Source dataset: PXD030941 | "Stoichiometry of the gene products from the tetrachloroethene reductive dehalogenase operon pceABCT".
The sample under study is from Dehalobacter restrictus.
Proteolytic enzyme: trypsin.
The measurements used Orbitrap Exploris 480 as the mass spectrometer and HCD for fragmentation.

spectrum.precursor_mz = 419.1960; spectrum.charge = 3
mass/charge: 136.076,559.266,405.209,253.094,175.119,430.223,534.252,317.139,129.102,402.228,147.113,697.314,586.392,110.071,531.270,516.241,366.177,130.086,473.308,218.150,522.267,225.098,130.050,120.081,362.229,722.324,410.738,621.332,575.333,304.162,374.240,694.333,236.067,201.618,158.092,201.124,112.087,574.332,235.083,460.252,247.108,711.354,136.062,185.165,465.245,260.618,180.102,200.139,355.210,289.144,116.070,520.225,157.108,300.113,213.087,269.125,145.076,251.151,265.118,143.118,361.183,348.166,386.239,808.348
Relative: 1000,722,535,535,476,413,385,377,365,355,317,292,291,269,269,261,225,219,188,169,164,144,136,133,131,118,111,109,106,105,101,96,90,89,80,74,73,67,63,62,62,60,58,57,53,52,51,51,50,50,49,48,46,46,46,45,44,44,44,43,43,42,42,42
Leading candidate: RC(cam)LEYETER
Conf.: 0.99
Close rivals: none
PTMs: carbamidomethylation on C2
Chemical formula: C51H82N16O19S
Monoisotopic mass: 1254.5663 Da
Mass error: -0.1 ppm
Matched intensity: 53%
Bond coverage: 7 of 8
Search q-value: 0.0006
From protein: Aspartyl/glutamyl-tRNA(Asn/Gln) amidotransferase subunit B (gatB, A0A857DJY0)
Protein's organism: Dehalobacter restrictus
Precursor neutral mass: 1254.566 Da
Assignments: 136.076 Imm-Y | 559.266 b4 | 405.209 y3 | 175.119 y1 | 430.223 b3 | 534.252 y4 | 317.139 b2 | 402.228 a3 | 697.314 y5 | 531.270 a4 | 516.241 y4-H2O | 722.324 b5 | 304.162 y2 | 694.333 a5 | 158.092 y1-NH3 | 112.087 Imm-R-NH3 | 289.144 a2 | 157.108 y1-H2O | 300.113 b2-NH3 | 808.348 y6-H2O